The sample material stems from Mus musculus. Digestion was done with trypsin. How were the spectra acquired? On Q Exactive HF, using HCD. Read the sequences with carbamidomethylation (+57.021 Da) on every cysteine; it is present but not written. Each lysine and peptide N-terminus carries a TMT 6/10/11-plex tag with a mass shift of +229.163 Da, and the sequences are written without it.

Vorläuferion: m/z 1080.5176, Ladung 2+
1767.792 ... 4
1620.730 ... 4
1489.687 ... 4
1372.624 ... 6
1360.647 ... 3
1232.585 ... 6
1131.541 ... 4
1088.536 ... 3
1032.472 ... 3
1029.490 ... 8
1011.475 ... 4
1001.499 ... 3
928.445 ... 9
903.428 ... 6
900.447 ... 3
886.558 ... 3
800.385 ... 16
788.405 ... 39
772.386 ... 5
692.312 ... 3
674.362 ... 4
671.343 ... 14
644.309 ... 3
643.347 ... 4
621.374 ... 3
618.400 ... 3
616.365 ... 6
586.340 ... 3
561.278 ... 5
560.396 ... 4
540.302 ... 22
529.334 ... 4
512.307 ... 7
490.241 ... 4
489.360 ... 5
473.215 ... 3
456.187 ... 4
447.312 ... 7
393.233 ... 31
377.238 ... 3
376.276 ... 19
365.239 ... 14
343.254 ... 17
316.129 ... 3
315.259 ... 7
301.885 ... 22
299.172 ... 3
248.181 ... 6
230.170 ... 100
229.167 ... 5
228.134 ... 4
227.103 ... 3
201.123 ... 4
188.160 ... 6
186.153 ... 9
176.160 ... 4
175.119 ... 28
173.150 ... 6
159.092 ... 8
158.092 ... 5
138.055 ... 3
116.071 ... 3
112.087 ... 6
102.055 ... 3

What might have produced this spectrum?
YFMEQTVEDNLAWER
Estimated confidence: 0.99

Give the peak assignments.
{"Imm-E": 102.055, "Imm-R-NH3": 112.087, "y1-NH3": 158.092, "Imm-W": 159.092, "y1": 175.119, "internal-TV": 201.123, "internal-NL": 228.134, "tag ion": 230.170, "internal-NLA": 299.172, "internal-WE": 316.129, "a1": 365.239, "b1": 393.233, "y3-NH3": 473.215, "y3": 490.241, "a2": 512.307, "b2": 540.302, "y4": 561.278, "a3": 643.347, "b3": 671.343, "y5": 674.362, "a4": 772.386, "y6": 788.405, "b4": 800.385, "a5": 900.447, "y7": 903.428, "b5": 928.445, "a6": 1001.499, "b6-H2O": 1011.475, "b6": 1029.490, "y8": 1032.472, "y9": 1131.541, "y10": 1232.585, "y11": 1360.647, "b9": 1372.624, "y12": 1489.687, "y13": 1620.730, "y14": 1767.792}

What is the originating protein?
Myomesin 2 (Myom2, Q14BI5), residues 129 to 143.

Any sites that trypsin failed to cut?
Missed sites: 0.

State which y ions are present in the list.
y1, y3, y4, y5, y6, y7, y8, y9, y10, y11, y12, y13 and y14.

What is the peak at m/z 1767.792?
The peak at m/z 1767.792 is y14: the last 14 residues (FMEQTVEDNLAWER), charge 1+.